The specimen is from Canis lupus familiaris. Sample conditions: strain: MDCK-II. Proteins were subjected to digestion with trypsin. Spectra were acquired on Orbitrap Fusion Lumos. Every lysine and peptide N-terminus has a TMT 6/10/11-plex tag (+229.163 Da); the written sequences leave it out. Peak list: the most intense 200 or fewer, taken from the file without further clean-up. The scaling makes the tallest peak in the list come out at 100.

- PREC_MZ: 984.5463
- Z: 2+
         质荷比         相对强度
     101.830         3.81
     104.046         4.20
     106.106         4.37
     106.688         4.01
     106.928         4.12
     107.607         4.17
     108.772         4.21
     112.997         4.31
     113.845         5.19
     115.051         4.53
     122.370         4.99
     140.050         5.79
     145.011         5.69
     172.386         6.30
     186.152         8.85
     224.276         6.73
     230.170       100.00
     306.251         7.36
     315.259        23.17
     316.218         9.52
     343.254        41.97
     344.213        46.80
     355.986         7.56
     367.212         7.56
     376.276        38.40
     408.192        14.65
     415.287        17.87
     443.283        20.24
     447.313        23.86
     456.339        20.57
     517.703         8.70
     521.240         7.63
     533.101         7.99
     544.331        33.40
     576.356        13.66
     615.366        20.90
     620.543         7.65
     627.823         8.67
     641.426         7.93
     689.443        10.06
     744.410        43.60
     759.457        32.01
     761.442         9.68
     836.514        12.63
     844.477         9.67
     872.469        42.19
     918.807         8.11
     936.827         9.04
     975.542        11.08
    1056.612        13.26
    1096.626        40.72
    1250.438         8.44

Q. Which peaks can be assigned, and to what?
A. 376.276 is y1 +K, 447.313 is y2 +A, 576.356 is y3 +E, 689.443 is y4 +I, 836.514 is y5 +F, 1096.626 is y7 +PY, 344.213 is b1 +N, 443.283 is b2 +V, 544.331 is b3 +T, 615.366 is b4 +A, 744.410 is b5 +E, 872.469 is b6 +Q, 316.218 is a1, 415.287 is a2, 844.477 is a6, 975.542 is precursor-H2O^2+, 408.192 is PYF internal, 230.170 is tag ion

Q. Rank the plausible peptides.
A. NVTAEQPYFIEAK, probability 99%

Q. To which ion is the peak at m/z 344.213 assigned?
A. It is b1 at m/z 344.213: the first residue (N), charge 1+.

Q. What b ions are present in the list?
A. b1, b2, b3, b4, b5 and b6.

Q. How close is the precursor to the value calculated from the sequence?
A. Taking 984.5458 as the calculated m/z, the error equals +0.5 ppm.